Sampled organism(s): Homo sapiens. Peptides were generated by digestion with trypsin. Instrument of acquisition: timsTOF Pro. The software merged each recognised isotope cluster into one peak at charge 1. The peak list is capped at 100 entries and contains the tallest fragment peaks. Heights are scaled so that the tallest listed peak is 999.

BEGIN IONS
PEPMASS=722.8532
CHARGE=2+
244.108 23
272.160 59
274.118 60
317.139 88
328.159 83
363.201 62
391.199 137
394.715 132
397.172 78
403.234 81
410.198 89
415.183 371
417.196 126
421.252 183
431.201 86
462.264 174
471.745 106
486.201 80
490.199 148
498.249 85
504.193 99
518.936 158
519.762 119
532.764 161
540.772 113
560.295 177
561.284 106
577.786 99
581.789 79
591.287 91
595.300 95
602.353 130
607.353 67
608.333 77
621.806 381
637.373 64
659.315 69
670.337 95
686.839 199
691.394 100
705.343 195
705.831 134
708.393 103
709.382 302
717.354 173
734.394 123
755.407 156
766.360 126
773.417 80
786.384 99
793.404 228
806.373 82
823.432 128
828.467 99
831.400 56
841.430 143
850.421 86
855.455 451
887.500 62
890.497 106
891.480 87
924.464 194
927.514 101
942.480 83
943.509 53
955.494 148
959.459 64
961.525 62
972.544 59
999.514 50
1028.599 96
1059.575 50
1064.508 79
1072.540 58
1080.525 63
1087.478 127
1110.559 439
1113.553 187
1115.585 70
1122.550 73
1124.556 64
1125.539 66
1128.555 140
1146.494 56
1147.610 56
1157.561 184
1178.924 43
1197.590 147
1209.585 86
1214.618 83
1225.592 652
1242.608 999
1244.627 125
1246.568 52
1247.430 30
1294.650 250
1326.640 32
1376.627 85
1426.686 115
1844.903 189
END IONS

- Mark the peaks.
  850.42: y7, 1157.56: y10, 595.30: b5, 708.39: b6, 855.46: b7, 942.48: b8, 471.75: b8^2, 1128.56: b9, 1242.61: b10, 621.81: b10^2, 670.34: b11^2, 486.20: y4-NH3, 1326.64: y11-NH3, 924.46: b8-H2O, 1110.56: b9-H2O, 1225.59: b10-NH3, 1214.62: a10

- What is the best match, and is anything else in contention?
  TWGLHLFSWNPS [confident]

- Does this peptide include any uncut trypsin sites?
  No site was missed.